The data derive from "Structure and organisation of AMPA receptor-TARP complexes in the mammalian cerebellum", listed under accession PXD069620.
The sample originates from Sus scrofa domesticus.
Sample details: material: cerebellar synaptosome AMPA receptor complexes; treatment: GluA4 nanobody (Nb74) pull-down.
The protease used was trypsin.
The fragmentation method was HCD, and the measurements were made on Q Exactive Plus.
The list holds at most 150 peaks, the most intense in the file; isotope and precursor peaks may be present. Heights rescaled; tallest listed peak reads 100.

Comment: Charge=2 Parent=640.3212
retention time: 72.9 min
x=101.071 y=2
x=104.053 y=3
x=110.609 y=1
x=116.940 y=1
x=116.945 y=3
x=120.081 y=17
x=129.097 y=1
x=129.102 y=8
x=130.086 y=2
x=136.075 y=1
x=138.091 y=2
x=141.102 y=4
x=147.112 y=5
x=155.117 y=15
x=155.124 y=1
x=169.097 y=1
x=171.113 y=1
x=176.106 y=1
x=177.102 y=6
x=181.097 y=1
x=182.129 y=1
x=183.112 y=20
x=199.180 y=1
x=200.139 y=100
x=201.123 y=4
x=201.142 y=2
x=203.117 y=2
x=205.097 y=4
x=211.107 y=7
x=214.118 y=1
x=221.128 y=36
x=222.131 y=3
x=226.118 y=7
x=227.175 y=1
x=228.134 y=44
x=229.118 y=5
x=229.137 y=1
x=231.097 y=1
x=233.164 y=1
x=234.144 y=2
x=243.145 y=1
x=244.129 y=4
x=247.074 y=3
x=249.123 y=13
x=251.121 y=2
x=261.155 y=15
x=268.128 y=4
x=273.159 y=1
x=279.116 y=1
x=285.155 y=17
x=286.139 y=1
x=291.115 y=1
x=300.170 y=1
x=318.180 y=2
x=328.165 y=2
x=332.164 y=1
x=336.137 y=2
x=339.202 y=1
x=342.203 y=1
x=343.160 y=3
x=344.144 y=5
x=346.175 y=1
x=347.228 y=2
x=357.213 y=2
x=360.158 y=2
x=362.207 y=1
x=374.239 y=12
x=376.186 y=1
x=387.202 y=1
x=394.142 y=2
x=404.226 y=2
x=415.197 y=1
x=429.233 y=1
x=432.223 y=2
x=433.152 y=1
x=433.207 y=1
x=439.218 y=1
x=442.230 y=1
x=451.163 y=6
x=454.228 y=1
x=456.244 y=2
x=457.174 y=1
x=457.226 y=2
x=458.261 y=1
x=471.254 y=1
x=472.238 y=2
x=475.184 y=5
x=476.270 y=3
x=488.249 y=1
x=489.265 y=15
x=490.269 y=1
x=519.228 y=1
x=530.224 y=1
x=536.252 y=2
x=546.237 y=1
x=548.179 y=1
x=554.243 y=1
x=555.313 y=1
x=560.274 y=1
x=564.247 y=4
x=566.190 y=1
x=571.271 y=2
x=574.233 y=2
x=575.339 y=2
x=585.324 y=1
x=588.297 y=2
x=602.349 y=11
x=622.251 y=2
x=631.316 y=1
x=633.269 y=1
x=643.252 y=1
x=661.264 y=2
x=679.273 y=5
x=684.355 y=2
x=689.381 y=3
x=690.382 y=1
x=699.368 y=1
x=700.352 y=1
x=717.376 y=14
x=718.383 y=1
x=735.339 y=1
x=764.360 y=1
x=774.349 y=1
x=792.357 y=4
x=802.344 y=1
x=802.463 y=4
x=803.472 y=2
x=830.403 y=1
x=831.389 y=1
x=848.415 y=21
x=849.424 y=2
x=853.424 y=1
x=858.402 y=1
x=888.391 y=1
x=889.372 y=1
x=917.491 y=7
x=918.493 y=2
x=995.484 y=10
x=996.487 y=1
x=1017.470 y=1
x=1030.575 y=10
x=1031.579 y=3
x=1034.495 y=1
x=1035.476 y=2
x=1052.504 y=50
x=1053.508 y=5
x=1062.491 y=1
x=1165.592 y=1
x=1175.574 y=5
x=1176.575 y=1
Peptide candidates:
1) NLGFMDIDLNK (0.99)
Molecular formula: C56H90N14O18S
Precursor error: +0.0 ppm
Matched intensity: 67%
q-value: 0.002
Precursor neutral mass: 1278.628 Da
Specificity: one end was not made by the enzyme
Explained peaks: 147.112 [y1], 261.155 [y2], 374.239 [y3], 489.265 [y4], 602.349 [y5], 717.376 [y6], 848.415 [y7], 995.484 [y8], 1052.504 [y9], 1165.592 [y10], 228.134 [b2], 285.155 [b3], 432.223 [b4], 129.102 [y1-H2O], 130.086 [y1-NH3], 243.145 [y2-H2O], 244.129 [y2-NH3], 357.213 [y3-NH3], 471.254 [y4-H2O], 472.238 [y4-NH3], 585.324 [y5-NH3], 699.368 [y6-H2O], 700.352 [y6-NH3], 830.403 [y7-H2O], 831.389 [y7-NH3], 1034.495 [y9-H2O], 1035.476 [y9-NH3], 211.107 [b2-NH3], 268.128 [b3-NH3], 415.197 [b4-NH3], 546.237 [b5-NH3], 661.264 [b6-NH3], 774.349 [b7-NH3], 888.391 [b8-H2O], 889.372 [b8-NH3], 200.139 [a2], 404.226 [a4], 631.316 [precursor-H2O++], 171.113 [internal-LG], 177.102 [internal-GF-CO], 201.123 [internal-DI-CO], 205.097 [internal-GF], 229.118 [internal-DI], 247.074 [internal-MD], 251.121 [internal-FM-CO], 279.116 [internal-FM], 318.180 [internal-LGF], 336.137 [internal-GFM], 342.203 [internal-IDL], 343.160 [internal-DLN], 344.144 [internal-DID], 360.158 [internal-MDI], 394.142 [internal-FMD], 451.163 [internal-GFMD], 456.244 [internal-IDLN], 457.226 [internal-DIDL], 475.184 [internal-MDID], 104.053 [immonium M], 120.081 [immonium F], 201.142 [a2 M+1], 229.137 [b2 M+1], 490.269 [y4 M+1], 718.383 [y6 M+1], 849.424 [y7 M+1], 996.487 [y8 M+1], 1053.508 [y9 M+1]